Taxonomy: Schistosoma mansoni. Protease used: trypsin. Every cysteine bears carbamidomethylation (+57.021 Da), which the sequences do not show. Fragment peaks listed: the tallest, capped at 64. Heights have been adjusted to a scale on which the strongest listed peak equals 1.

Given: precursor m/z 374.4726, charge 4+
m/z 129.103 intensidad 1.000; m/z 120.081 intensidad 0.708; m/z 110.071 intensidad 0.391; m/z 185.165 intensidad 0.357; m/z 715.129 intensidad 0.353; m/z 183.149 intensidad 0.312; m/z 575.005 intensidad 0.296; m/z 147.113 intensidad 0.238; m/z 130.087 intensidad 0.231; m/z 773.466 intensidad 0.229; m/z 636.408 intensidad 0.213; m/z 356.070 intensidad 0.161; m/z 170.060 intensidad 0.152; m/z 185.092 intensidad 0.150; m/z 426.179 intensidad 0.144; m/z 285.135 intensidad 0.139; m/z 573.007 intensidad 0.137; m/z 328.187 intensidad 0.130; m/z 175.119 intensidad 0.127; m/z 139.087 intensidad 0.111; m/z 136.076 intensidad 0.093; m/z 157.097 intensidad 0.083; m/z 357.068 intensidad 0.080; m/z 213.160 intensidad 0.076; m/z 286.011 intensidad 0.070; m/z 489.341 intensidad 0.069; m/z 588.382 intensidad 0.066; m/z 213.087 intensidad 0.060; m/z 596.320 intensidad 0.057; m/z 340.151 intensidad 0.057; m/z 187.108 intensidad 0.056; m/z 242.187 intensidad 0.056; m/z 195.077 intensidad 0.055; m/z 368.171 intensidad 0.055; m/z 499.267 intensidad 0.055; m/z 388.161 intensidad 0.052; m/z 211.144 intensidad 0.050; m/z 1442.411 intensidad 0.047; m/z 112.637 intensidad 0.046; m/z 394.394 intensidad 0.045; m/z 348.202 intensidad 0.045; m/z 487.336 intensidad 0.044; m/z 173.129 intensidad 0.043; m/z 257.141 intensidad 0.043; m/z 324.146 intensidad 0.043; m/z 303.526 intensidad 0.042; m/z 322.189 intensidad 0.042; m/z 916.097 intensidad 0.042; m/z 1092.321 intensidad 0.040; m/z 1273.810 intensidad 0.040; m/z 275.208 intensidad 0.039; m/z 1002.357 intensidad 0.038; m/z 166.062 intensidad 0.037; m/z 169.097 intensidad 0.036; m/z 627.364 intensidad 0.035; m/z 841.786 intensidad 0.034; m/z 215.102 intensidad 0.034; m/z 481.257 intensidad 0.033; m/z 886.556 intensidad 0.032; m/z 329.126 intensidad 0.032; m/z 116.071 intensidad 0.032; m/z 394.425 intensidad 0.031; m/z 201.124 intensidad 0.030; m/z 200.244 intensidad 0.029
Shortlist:
* LVDPSPIHFTLKK	99%
Modified residues: none; Chemical formula: C71H115N17O18; Monoisotopic mass: 1493.8606 Da; Precursor mass error: +0.5 ppm; Backbone bonds with an ion: 8 of 12; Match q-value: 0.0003; Neutral mass: 1493.861 Da
Identified fragments: 110.071 -> Imm-H, 120.081 -> Imm-F, 129.103 -> y1-H2O+, 130.087 -> y1-NH3+, 147.113 -> y1+, 185.165 -> a2+, 213.160 -> b2+, 275.208 -> y2+, 328.187 -> b3+, 348.202 -> PIH internal, 489.341 -> y4+, 499.267 -> IHFT internal, 596.320 -> PIHFT internal, 636.408 -> y5+, 773.466 -> y6+, 886.556 -> y7+